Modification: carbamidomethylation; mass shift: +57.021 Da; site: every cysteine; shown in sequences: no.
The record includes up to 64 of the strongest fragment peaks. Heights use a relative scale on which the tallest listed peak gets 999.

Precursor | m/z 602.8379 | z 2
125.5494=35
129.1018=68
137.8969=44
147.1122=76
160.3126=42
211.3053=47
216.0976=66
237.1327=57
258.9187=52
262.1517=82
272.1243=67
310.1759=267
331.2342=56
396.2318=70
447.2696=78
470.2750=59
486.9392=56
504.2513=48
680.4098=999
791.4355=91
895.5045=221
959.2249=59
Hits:
* [-17.0265]-QVVSQPLHVSK 90%
Modifications: cyclisation to pyroglutamate on the N-terminus
Monoisotopic mass: 1203.6612 Da
Intensity explained: 78%
From protein: Polymerase delta-interacting protein 3-like (LOC113506096, A0A7E5WV90)
Residues: 119-129
Measured neutral mass: 1203.661 Da
Residues whose order the peaks leave open: Q1-V3, S4-Q5, P6-L7, H8-S10
Assignments: 129.1018 y1-H2O+, 147.1122 y1+, 216.0976 SQ internal, 237.1327 HV internal, 310.1759 b3+, 396.2318 y7-NH3++, 447.2696 PLHV internal, 470.2750 y4+, 680.4098 y6+, 791.4355 y7-NH3+, 895.5045 y8+

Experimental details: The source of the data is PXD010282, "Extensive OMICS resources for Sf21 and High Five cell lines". Species in the dataset: Spodoptera frugiperda and Trichoplusia ni. Sample details: strain: High Five; material: cells; extract: tryptic peptides, high pH reversed-phase prefractionated; method: MaxQuant Andromeda peak list, HCD FTMS. The enzyme used for digestion was trypsin. Note that fragments of known charge are reported as if singly charged.